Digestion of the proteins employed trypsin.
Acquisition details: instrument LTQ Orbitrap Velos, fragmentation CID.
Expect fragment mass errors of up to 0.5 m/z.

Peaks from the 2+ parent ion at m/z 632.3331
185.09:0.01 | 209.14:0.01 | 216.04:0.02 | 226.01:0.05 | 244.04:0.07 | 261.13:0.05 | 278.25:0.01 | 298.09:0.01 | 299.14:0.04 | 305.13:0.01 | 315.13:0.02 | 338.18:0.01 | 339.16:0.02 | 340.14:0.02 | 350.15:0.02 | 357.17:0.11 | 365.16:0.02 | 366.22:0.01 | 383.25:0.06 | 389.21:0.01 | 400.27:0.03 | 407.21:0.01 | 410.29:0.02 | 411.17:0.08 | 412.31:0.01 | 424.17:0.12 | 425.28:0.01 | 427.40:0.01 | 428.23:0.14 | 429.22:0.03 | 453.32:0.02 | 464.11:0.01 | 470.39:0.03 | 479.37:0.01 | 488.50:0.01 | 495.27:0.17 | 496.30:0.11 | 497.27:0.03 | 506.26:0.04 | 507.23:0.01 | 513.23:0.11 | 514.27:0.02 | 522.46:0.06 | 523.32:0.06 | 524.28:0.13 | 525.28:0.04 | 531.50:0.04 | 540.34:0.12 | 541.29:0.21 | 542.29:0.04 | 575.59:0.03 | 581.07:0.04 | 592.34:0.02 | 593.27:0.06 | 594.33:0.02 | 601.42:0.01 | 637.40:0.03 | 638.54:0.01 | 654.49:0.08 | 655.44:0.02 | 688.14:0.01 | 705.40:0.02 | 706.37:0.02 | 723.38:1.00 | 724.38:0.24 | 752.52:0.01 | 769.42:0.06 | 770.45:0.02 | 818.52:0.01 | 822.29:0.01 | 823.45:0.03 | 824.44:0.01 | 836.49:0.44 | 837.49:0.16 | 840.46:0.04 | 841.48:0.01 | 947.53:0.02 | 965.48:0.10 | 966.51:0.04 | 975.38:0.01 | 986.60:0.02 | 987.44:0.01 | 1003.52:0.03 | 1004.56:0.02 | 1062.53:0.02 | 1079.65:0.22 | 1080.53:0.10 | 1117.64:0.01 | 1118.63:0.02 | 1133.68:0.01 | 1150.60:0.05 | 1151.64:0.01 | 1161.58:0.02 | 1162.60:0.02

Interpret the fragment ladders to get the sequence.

The precursor ion (m/z 632.3331, charge 2+) has a neutral mass of 1262.652 Da.

Start at 19.018 (water plus a proton) and follow the y series from the C-terminus:
y2 261.13: +242.11 = tentatively E + L/I, or K/Q + N, order unknown
y3 424.17: +163.04 = Y
y4 495.27: +71.10 = A
y6 723.38: +228.11 = tentatively D + L/I, or E + V, or M + P, or N + N, order unknown
y7 836.49: +113.11 = L/I
y8 965.48: +128.99 = E
y9 1079.65: +114.17 = N
y10 1150.60: +70.95 = A
End of the y ladder to MH+: 113.06 = L/I

b ladder (N-terminus first), start = proton (1.007):
b? 299.14: +298.13 = residues not identified by this step
b? 428.23: +129.09 = E
b? 541.29: +113.06 = L/I
b? 654.49: +113.20 = L/I
b? 769.42: +114.93 = D
b? 840.46: +71.04 = A
b? 1003.52: +163.06 = Y
Last b ion to MH+ minus water: 242.13 = tentatively E + L/I, or K/Q + N, order unknown

Partial sequence: LANELLDAY<242.11>. L = Leu or Ile.

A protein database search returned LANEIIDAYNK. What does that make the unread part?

Gap 242.11 -> NK (242.138)
Whole peptide: calculated 1262.651 Da, measured 1262.652.

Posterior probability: 0.99
Fragment matches: {"244.04": "y2-NH3", "261.13": "y2", "299.14": "b3", "400.27": "a4", "411.17": "b4-NH3", "412.31": "b4-NH3 isotope", "424.17": "y3", "425.28": "y3 isotope", "428.23": "b4", "429.22": "b4 isotope", "495.27": "y4", "513.23": "a5", "524.28": "b5-NH3", "525.28": "b5-NH3 isotope", "540.34": "y9++", "541.29": "b5", "542.29": "b5 isotope", "592.34": "y5-H2O", "593.27": "y5-NH3", "594.33": "y5-NH3 isotope", "637.40": "b6-NH3", "638.54": "b6-NH3 isotope", "654.49": "b6", "655.44": "b6 isotope", "705.40": "y6-H2O", "723.38": "y6", "724.38": "y6 isotope", "769.42": "b7", "770.45": "b7 isotope", "823.45": "b8-NH3", "824.44": "b8-NH3 isotope", "836.49": "y7", "837.49": "y7 isotope", "840.46": "b8", "841.48": "b8 isotope", "965.48": "y8", "966.51": "y8 isotope", "986.60": "b9-NH3", "987.44": "b9-NH3 isotope", "1003.52": "b9", "1004.56": "b9 isotope", "1062.53": "y9-NH3", "1079.65": "y9", "1080.53": "y9 isotope", "1150.60": "y10", "1151.64": "y10 isotope"}